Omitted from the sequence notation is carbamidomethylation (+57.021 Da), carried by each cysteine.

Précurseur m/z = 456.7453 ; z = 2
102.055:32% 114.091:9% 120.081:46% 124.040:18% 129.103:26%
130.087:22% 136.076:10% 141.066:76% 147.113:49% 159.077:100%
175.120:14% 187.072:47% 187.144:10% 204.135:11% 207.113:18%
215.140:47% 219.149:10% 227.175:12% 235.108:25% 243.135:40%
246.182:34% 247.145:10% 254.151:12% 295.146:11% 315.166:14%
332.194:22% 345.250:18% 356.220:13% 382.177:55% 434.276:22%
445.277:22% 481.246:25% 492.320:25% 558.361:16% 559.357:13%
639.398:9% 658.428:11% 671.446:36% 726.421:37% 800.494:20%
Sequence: GESFFVVK
Estimated confidence: 99%
Formula: C44H65N9O12
Intensity explained: 49%
Observed mass: 911.476 Da
Stretches of unproven order: G1-E2, S3-F4
Assignments: 102.06: immonium E; 120.08: immonium F; 129.10: y1-H2O; 130.09: y1-NH3; 147.11: y1; 159.08: a2; 187.07: b2; 246.18: y2; 345.25: y3; 382.18: int SFF; 481.25: int SFFV; 492.32: y4; 726.42: y6
Another precursor seems to contribute: IELLIQGK/2 at m/z 457.29, with 204.14: y2; 243.14: b2; 332.19: y3; 356.22: b3; 445.28: y4; 558.36: y5; 671.45: y6; 800.49: y7

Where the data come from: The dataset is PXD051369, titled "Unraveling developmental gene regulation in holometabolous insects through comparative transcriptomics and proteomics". Sampled organism(s): Bombyx mori. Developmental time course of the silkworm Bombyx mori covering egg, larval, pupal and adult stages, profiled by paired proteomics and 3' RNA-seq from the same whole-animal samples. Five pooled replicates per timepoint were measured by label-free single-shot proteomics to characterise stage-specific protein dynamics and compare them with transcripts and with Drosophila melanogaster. The sample: material: whole animal; time: pupa, day 3 post-pupation; stage: pupa. Proteolytic enzyme: trypsin. Fragmentation by HCD; spectra measured on Orbitrap Exploris 480.